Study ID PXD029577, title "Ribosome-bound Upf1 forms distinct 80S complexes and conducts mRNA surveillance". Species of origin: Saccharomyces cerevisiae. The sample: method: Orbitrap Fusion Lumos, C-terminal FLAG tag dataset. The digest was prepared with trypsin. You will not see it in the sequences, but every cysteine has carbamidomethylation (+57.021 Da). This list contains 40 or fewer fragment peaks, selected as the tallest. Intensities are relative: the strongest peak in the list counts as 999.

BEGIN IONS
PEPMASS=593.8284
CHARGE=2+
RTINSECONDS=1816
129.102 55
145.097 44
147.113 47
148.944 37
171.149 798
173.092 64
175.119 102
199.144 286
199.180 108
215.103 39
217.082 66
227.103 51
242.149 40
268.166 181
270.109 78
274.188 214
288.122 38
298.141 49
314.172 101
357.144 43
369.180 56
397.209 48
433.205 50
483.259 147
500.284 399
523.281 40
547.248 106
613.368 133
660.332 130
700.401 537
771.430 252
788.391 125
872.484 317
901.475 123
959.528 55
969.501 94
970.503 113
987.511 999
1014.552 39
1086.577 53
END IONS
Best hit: ATLLQINGNDK - probable
Molecular formula: C50H87N15O18; Explained intensity: 15%; Precursor neutral mass: 1185.642 Da
Assigned peaks:
129.102 → y1-H2O
145.097 → a2
147.113 → y1
173.092 → b2
268.166 → b3-H2O
433.205 → y4
547.248 → y5
660.332 → y6
788.391 → y7
901.475 → y8
1014.552 → y9